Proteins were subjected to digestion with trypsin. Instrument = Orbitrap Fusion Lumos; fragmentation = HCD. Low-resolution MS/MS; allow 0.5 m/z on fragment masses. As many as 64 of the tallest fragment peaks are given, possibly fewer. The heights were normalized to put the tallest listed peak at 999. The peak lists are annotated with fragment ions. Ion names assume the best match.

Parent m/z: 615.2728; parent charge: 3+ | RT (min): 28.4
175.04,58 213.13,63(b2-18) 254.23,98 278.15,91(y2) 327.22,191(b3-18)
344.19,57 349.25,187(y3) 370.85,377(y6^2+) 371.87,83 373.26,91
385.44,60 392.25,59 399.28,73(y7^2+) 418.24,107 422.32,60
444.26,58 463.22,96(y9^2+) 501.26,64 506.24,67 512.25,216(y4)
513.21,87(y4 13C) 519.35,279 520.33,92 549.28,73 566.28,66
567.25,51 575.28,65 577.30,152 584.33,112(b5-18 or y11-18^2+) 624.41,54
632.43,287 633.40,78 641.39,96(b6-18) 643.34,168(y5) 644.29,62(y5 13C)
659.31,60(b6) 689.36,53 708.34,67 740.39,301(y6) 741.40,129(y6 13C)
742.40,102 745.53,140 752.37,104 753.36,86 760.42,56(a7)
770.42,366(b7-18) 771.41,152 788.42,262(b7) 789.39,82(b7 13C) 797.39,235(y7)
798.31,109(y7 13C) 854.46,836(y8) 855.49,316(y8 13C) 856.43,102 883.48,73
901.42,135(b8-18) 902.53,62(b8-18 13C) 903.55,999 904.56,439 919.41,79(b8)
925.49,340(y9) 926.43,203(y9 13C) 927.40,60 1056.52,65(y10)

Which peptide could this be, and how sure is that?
{"ETNKEGEMAGGPMYAMK": 0.99}

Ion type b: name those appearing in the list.
b6, b7 and b8.

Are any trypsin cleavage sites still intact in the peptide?
It contains 1, located after K4.

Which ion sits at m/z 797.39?
The m/z 797.39 peak is y7, meaning the last 7 residues (GPMYAMK), charge 1+.

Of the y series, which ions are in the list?
y2, y3, y4, y5, y6, y7, y8, y9 and y10.